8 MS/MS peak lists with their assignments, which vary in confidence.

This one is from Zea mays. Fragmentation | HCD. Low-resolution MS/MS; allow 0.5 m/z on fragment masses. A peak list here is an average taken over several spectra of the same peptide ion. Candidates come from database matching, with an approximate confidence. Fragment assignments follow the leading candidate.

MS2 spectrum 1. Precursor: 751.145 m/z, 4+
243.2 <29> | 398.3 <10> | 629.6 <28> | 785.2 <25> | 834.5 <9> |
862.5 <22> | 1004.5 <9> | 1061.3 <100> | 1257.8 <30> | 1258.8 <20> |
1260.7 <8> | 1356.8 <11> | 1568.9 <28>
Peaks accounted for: y9 = 1004.5, y12 = 1257.8, y12++ = 629.6, y13 = 1356.8, y15 = 1568.9, y15++ = 785.2, y3-H2O = 398.3, y24-H2O+++ or y24-NH3+++ = 834.5, y12 isotope = 1258.8
Sequence: LQLEAQSIPNTTHPDVPVGGEESSVLRK (60%)

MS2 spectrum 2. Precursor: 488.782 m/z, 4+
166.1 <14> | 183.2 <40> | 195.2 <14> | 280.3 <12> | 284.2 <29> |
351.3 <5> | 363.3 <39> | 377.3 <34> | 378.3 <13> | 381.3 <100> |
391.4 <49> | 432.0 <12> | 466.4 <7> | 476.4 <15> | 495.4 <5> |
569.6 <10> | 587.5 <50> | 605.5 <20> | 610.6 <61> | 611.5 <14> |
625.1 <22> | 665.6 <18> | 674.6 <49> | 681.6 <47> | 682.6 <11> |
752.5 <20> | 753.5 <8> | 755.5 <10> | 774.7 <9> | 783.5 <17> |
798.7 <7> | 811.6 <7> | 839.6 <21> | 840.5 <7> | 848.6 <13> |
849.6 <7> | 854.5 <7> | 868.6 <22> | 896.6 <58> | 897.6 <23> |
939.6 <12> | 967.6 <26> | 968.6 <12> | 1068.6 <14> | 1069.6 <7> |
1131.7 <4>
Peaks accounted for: y2 = 284.2, y3 = 381.3, y8 = 848.6, y12++ = 610.6, y14++ = 674.6, y16++ = 774.7, b6 = 605.5, y3-H2O = 363.3, y14-H2O++ = 665.6, b6-H2O = 587.5, a2 = 183.2, a3 = 280.3, a4 = 377.3, y4-H2O or a5 = 476.4, y8 isotope = 849.6
Sequence: LPPPVTAGSAGRPASVLPHK (90%)
Matched intensity: 50%; Bond coverage: 6 of 19

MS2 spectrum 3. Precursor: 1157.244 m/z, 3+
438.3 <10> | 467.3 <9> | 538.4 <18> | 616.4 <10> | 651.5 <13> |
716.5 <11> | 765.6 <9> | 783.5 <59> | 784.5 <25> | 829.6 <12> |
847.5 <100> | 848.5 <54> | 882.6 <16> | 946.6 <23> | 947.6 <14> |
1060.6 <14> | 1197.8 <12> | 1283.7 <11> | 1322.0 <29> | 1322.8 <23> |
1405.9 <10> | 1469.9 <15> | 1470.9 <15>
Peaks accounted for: y8 = 847.5, y9 = 946.6, y12 = 1283.7, y14 = 1469.9, y25++ = 1322.0, y8-H2O = 829.6, y8 isotope = 848.5, y9 isotope = 947.6, y14 isotope = 1470.9
Sequence: LAGGVGM[Oxidation]ILANTEESGEELIADSHLVPATM[Oxidation]VGQK (60%)

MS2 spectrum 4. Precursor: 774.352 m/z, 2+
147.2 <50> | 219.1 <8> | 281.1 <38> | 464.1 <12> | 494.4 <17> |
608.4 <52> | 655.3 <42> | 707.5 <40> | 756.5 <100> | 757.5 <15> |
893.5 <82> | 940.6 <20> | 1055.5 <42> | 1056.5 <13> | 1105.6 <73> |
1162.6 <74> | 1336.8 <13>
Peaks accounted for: y1 = 147.2, y6 = 608.4, y7 = 707.5, y9 = 893.5, y11 = 1105.6, y12 = 1162.6, y14 = 1336.8, b8 = 655.3, b11 = 940.6, b12 = 1055.5, b4-H2O = 281.1, b12 isotope = 1056.5
Sequence: PGGSSGPDGEVDAGFAK (99%)
Matched intensity: 78%; Bond coverage: 8 of 16

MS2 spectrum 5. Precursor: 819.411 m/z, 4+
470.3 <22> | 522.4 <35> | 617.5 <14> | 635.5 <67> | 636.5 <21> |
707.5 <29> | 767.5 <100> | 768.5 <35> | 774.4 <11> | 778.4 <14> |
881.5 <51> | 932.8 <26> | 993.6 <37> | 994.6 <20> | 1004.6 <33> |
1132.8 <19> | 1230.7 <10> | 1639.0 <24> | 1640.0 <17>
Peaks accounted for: y6 = 767.5, y8 = 993.6, b5 = 522.4, b6 = 635.5, b15 = 1639.0, b6-H2O = 617.5, b21-H2O++ = 1132.8, b9 or b17++ = 932.8, b6 isotope = 636.5, y6 isotope = 768.5, y8 isotope = 994.6, b15 isotope = 1640.0
Sequence: LAHSLLPAEPEHLMVPEENSSIINFEMAR (90%)
Matched intensity: 71%; Bond coverage: 5 of 28

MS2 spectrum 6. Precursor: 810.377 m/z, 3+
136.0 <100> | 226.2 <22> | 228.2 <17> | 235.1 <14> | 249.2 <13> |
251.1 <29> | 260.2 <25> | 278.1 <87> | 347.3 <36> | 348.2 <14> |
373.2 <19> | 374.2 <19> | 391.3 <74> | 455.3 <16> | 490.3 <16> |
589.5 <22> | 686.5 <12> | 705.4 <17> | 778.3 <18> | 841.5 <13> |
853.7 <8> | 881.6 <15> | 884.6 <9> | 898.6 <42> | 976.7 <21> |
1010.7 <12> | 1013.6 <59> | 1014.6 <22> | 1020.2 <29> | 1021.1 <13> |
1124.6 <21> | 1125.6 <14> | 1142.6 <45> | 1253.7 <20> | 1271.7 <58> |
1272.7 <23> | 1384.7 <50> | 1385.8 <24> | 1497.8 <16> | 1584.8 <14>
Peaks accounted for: y3 = 347.3, y5 = 589.5, y7 = 841.5, y8 = 898.6, y9 = 1013.6, y10 = 1142.6, y11 = 1271.7, y12 = 1384.7, y13 = 1497.8, y14 = 1584.8, y18++ = 1020.2, b2 = 278.1, b3 = 391.3, y6-H2O = 686.5, y10-H2O = 1124.6, y11-H2O = 1253.7, b3-H2O = 373.2, y2 or b2-H2O = 260.2, y17++ or b17-H2O++ = 976.7, imm. Y = 136.0, y9 isotope = 1014.6, y10-H2O isotope = 1125.6, y11 isotope = 1272.7, y12 isotope = 1385.8
Sequence: NYISYGM[Oxidation]SLLEEN[Deamidated]GHDEISIK (99%)
Matched intensity: 77%; Bond coverage: 12 of 20

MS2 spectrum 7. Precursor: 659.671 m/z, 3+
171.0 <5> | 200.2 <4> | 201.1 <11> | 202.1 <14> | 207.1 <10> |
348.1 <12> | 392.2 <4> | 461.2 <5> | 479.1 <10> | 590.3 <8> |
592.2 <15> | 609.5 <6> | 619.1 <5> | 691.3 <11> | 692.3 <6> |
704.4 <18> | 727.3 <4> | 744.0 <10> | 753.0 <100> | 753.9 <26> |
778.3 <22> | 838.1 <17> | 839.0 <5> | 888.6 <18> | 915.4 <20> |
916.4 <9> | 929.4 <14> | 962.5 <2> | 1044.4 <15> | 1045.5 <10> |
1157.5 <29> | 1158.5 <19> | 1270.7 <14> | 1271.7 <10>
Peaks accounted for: y4 = 479.1, y5 = 592.2, y6 = 691.3, y7 = 778.3, y8 = 915.4, y9 = 1044.4, y10 = 1157.5, y11 = 1270.7, y12++ = 704.4, y13++ = 753.0, y15++ = 838.1, y16++ = 888.6, b2 = 202.1, y4-H2O = 461.2, y13-H2O++ = 744.0, y6 isotope = 692.3, y8 isotope = 916.4, y9 isotope = 1045.5, y10 isotope = 1158.5, y11 isotope = 1271.7
Sequence: NSTGIPHILEHSVLC[Carbamidomethyl]GSR (99%)
Matched intensity: 76%; Bond coverage: 12 of 17

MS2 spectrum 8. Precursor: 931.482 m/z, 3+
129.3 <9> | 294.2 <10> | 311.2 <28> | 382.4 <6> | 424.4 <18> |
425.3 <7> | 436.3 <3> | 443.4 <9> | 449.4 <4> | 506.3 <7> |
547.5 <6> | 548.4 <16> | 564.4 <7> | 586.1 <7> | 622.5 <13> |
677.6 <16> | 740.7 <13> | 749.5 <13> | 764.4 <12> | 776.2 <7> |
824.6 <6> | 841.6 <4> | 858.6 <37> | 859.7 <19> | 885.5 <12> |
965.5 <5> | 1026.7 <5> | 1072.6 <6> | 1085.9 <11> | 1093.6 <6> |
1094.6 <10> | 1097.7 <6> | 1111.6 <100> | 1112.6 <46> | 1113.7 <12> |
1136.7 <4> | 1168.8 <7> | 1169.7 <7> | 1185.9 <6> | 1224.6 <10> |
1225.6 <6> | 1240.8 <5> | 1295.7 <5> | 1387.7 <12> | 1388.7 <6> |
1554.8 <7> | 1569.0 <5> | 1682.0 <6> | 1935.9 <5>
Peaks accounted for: y5 = 548.4, y8 = 885.5, y8++ = 443.4, y10 = 1111.6, y11 = 1224.6, y12 = 1295.7, y23++ = 1085.9, b3 = 311.2, b4 = 424.4, b6 = 622.5, b8 = 858.6, b10 = 1026.7, b11 = 1097.7, b12 = 1168.8, b15++ = 677.6, b18 = 1569.0, b19 = 1682.0, y1-H2O = 129.3, y10-H2O = 1093.6, y10-NH3 = 1094.6, b3-NH3 = 294.2, b5-NH3 = 506.3, b18-H2O++ = 776.2, b17-H2O++ or y15-NH3++ = 740.7, b4 isotope = 425.3, b8 isotope = 859.7, y10 isotope = 1112.6, y11 isotope = 1225.6
Sequence: NPVLVVHVPAAAAGGGSAIPEHAEAESNK (90%)
Matched intensity: 76%; Bond coverage: 13 of 28